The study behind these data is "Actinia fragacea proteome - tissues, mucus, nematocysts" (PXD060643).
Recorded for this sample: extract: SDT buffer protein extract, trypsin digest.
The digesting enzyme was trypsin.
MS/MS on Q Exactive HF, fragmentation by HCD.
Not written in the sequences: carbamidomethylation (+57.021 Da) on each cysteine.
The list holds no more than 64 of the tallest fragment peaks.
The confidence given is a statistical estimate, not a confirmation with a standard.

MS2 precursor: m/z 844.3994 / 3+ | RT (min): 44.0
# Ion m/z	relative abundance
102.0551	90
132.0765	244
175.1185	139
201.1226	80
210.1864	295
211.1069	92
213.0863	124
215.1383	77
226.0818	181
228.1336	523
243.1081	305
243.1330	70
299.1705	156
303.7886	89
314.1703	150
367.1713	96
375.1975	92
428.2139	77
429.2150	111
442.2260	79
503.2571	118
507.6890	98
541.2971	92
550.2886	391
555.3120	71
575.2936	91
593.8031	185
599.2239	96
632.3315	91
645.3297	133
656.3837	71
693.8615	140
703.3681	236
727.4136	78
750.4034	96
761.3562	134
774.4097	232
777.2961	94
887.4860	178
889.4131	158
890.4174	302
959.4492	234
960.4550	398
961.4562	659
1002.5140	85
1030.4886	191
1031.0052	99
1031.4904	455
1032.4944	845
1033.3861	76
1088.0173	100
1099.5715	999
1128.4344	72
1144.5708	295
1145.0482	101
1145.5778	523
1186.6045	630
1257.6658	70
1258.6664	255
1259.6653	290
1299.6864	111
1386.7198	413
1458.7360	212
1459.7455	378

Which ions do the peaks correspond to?
175.12 y1 +R; 632.33 y5; 703.37 y6 +A; 774.41 y7 +A; 887.49 y8 +L; 1002.51 y9 +D; 1099.57 y10 +P; 550.29 y10²⁺; 1186.60 y11 +S; 593.80 y11²⁺; 1299.69 y12 +L; 1386.72 y13 +S; 693.86 y13²⁺; 750.40 y14²⁺ +I; 1088.02 y20²⁺; 1145.05 y21²⁺ +N; 243.11 b2 +NQ; 226.08 b2-NH3; 1128.43 b10-NH3; 102.06 imm. E

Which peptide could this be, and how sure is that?
1) NQNDSDQTEISLSPDLAAEEAKR | confident

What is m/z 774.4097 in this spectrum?
Ion: y7. m/z: 774.4097. Corresponds to the last 7 residues (AAEEAKR), charge 1+.

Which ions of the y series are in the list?
y1, y5, y6, y7, y8, y9, y10, y11, y12, y13, y14, y20 and y21.

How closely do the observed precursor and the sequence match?
Referenced to the computed m/z of 844.4000, the error is -0.8 ppm.

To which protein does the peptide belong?
Tumor protein D54-like isoform X1 (LOC116290092, A0A6P8H936, Actinia tenebrosa), residues 19 to 41.